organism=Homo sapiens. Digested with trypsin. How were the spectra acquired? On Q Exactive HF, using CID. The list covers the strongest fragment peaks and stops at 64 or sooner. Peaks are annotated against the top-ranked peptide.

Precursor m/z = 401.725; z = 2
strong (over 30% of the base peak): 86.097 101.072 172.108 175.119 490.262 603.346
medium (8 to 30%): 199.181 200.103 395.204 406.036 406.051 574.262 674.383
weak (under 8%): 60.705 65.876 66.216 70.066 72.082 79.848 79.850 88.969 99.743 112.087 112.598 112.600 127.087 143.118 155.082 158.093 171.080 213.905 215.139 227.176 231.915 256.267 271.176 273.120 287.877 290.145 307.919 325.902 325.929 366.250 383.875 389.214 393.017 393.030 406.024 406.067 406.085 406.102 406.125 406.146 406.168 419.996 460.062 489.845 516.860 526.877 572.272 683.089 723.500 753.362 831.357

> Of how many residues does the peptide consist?
7 residues long.

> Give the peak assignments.
175.119,y1 +R
290.145,y2 +D
389.214,y3 +V
490.262,y4 +T
603.346,y5 +L
200.103,b2 +AQ
158.093,y1-NH3
273.120,y2-NH3
172.108,a2
215.139,internal LT
72.082,imm V
86.097,imm L/I
101.072,imm Q
112.087,imm R-NH3

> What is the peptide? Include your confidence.
AQLTVDR (confidence 0.95)